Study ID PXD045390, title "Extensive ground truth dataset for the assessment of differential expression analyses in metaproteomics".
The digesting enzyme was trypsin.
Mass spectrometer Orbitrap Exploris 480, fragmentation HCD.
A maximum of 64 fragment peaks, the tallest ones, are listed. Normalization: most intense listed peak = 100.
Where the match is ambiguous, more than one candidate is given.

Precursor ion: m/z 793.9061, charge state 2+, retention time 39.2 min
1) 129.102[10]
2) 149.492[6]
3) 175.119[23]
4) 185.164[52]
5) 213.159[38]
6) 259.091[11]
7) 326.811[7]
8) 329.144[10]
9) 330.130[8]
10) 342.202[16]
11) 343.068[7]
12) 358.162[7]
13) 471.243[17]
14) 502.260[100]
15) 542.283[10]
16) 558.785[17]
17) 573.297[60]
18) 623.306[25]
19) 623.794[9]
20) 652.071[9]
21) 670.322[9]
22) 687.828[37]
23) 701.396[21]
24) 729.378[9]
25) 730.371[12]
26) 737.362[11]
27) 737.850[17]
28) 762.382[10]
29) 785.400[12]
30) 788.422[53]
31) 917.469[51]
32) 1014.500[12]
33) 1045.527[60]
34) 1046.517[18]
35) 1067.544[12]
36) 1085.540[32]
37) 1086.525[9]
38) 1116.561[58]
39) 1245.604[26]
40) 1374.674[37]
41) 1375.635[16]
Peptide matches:
1. LVEEAQESKAPTER, probability 99%
Theoretical neutral mass: 1585.7948 Da
Precursor mass error: +1.8 ppm
Explained intensity: 79%
Backbone bonds with an ion: 11 of 13
Measured neutral mass: 1585.798 Da
Interpreted peaks:
y1	175.119
y4	502.260
y5	573.297
y6	701.396
y7	788.422
y8	917.469
y9	1045.527
y10	1116.561
y10²⁺	558.785
y11	1245.604
y11²⁺	623.306
y12²⁺	687.828
y13²⁺	737.362
b2	213.159
b3	342.202
b4	471.243
b5	542.283
b9	1014.500
b10	1085.540
b10-H2O	1067.544
a2	185.164
int. EE	259.091
int. EAQ	329.144
int. EEA	330.130
int. VEE	358.162